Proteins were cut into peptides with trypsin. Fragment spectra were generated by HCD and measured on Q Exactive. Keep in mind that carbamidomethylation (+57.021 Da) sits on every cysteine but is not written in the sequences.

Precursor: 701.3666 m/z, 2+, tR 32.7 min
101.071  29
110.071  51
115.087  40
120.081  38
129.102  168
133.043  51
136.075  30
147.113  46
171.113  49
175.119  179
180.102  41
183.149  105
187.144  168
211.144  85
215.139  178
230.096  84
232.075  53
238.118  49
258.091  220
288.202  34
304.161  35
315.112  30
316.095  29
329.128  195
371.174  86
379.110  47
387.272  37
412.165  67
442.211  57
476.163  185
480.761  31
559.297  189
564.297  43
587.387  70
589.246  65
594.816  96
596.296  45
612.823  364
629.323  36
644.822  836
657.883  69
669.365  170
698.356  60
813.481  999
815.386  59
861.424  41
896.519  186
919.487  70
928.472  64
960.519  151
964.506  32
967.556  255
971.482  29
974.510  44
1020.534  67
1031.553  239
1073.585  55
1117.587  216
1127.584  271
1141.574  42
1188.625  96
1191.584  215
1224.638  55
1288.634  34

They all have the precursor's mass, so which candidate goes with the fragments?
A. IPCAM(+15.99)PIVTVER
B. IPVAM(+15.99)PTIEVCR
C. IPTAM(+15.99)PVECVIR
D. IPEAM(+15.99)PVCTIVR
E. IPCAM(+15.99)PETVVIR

Result: E, IPCAM(+15.99)PETVVIR.

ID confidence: 99%
Peaks accounted for: 133.043 [imm C(cam)], 175.119 [y1], 183.149 [a2], 211.144 [b2], 230.096 [PC-28 internal], 232.075 [CA internal], 258.091 [PC internal], 288.202 [y2], 329.128 [PCA internal], 371.174 [b3], 379.110 [CAM(+15.99) internal], 387.272 [y3], 442.211 [b4], 476.163 [PCAM(+15.99) internal], 480.761 [y8^2], 564.297 [y10-64^2], 587.387 [y5], 589.246 [b5], 596.296 [y10^2], 612.823 [y11-64^2], 644.822 [y11^2], 669.365 [precursor-64^2], 813.481 [y7], 896.519 [y8-64], 960.519 [y8], 967.556 [y9-64], 1031.553 [y9], 1127.584 [y10-64], 1191.584 [y10], 1224.638 [y11-64], 1288.634 [y11]
Likely also present: TLAPTWEELSKK (2+), giving 147.113 [y1], 215.139 [b2], 919.487 [y7], 1020.534 [y8], 1117.587 [y9], 1188.625 [y10]